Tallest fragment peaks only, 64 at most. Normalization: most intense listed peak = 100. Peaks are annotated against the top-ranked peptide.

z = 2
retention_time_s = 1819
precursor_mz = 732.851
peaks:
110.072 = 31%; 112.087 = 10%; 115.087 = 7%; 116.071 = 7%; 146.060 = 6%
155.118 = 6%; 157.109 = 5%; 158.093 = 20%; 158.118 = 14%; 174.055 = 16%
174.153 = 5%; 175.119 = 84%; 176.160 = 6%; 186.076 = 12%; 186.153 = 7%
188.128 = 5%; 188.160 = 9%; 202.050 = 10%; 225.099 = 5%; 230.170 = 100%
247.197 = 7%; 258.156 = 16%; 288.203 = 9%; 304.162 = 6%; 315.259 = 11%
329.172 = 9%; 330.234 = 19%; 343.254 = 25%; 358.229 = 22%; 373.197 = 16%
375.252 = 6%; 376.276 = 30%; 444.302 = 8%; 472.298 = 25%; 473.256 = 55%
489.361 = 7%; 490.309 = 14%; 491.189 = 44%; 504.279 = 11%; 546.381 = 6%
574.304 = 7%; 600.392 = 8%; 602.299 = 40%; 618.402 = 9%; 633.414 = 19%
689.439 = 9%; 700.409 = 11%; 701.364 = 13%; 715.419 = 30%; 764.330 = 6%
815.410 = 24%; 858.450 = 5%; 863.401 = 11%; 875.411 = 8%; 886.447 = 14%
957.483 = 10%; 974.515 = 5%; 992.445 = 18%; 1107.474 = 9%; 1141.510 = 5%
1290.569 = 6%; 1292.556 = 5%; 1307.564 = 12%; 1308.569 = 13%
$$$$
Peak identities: y1 = 175.119, y6 = 764.330, y7 = 863.401, y8 = 992.445, y9 = 1107.474, b1 = 358.229, b2 = 473.256, b3 = 602.299, b4 = 701.364, b5 = 815.410, b6 = 886.447, b7 = 957.483, y1-H2O = 157.109, y1-NH3 = 158.093, y3-NH3 = 491.189, a1 = 330.234, a3 = 574.304, a6 = 858.450, immonium R-NH3 = 112.087, tag ion = 230.170
Peptide: [+229.1629]-QDEVNAAW[+31.9898]DR
Confidence in the match: very likely
Mods: a TMT 6/10/11-plex tag on the N-terminus and dioxidation on W8 | Molecular formula: C58[13C]4H94N17[15N]O23 | Calculated mass: 1463.6844 Da | Intensity explained: 51% | Backbone bonds with an ion: 8 of 9 | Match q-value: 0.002

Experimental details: The sample was taken from Mus musculus. Sample details: strain: C57BL/6 background; material: tibialis anterior muscle; health: mixed: healthy and Duchenne muscular dystrophy models; multiplexed genotypes: wild type, mdx, mdx52 (3 mice each); fraction: IEF fraction 15. Protein cleavage by trypsin. Mass spectrometer: Q Exactive. Fragmentation method: HCD.